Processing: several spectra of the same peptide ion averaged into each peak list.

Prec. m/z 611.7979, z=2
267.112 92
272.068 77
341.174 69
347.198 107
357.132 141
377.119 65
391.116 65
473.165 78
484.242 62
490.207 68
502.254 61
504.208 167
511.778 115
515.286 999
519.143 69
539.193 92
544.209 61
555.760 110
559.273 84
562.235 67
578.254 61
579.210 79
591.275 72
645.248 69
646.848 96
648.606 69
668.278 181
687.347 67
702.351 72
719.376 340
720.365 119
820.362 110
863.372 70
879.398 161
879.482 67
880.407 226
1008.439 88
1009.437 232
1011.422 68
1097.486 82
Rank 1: LTEC[+57.0215]GFPATAR (prob. 0.99)
Modifications: carbamidomethylation on C4 | Theoretical neutral mass: 1221.5812 Da | Matched intensity: 42% | Bonds covered: 5 of 10 | Residues whose order the peaks leave open: L1-T2, G5-F6, P7-A8, T9-R11
Annotation: 515.286 -> y5, 719.376 -> y7, 504.208 -> b4, 879.398 -> y8, 347.198 -> y3, 1008.439 -> y9, 702.351 -> y7-NH3, 341.174 -> internal PATA, 391.116 -> internal TEC[+57.0215]

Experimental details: Species of origin: Zea mays. For these spectra the fragmentation method was CID.